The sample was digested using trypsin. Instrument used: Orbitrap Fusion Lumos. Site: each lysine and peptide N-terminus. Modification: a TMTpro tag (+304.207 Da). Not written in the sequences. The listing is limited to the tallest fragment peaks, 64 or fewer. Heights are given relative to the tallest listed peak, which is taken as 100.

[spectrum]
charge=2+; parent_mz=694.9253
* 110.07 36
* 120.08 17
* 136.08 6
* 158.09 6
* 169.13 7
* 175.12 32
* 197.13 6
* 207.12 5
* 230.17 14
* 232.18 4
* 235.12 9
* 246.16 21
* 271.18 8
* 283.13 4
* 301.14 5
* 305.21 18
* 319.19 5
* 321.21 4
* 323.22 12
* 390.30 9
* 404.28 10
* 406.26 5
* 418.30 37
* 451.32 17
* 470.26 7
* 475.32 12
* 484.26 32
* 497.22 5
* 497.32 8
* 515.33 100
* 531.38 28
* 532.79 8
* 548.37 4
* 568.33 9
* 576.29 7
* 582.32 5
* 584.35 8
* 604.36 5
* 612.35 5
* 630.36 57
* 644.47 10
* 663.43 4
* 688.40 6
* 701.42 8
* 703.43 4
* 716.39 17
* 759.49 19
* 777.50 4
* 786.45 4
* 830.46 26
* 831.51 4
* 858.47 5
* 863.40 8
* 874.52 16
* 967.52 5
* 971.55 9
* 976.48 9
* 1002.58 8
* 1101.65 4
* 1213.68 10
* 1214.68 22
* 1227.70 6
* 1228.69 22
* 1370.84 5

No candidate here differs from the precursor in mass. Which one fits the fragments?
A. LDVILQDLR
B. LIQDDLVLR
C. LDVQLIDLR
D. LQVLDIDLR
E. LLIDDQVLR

E, that is, LLIDDQVLR. Tally of matched b and y ions: 4 for A, 7 for B, 4 for C, 4 for D and 12 for E.

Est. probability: 0.99
Peak identities:
m/z 175.12: y1
m/z 515.33: y4
m/z 630.36: y5
m/z 858.47: y7
m/z 971.55: y8
m/z 418.30: b1
m/z 531.38: b2
m/z 644.47: b3
m/z 759.49: b4
m/z 874.52: b5
m/z 1002.58: b6
m/z 1101.65: b7
m/z 158.09: y1-NH3
m/z 271.18: y2-NH3
m/z 497.32: y4-H2O
m/z 612.35: y5-H2O
m/z 390.30: a1
m/z 305.21: whole tag